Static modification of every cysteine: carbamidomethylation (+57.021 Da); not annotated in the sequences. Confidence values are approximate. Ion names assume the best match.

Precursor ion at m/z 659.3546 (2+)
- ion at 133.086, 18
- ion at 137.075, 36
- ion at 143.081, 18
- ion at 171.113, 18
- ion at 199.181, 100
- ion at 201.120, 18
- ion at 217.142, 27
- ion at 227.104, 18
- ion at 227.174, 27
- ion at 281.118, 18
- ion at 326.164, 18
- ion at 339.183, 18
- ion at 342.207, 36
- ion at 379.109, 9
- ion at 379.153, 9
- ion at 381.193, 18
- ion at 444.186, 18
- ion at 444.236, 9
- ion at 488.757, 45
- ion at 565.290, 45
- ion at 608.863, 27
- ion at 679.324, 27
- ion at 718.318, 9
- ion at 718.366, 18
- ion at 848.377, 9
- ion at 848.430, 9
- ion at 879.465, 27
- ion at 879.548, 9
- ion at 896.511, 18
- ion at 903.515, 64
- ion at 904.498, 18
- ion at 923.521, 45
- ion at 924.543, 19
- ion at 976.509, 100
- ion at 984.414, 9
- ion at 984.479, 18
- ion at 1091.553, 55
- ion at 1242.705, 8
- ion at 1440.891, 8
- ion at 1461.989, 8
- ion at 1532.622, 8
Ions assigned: {"565.290": "y5+", "879.465": "y8+ +SLN", "976.509": "y9+ +P", "488.757": "y9++", "1091.553": "y10+ +D", "227.174": "b2+ +II", "342.207": "b3+ +D", "201.120": "y2-NH3+", "199.181": "a2+"}
Top candidate: IIDPSLNPSYAK
Posterior probability: 0.90
PTMs: none
Formula: C60H96N14O19
Monoisotopic mass: 1316.6976 Da
Share of listed intensity explained: 44%
Bonds covered: 4 of 11
Protein's organism: Cicer arietinum
Residues the ladder does not order: S5-N7, P8-K12

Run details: Derived from Cicer arietinum. Peptides were generated by digestion with trypsin. These spectra were measured on TripleTOF 6600.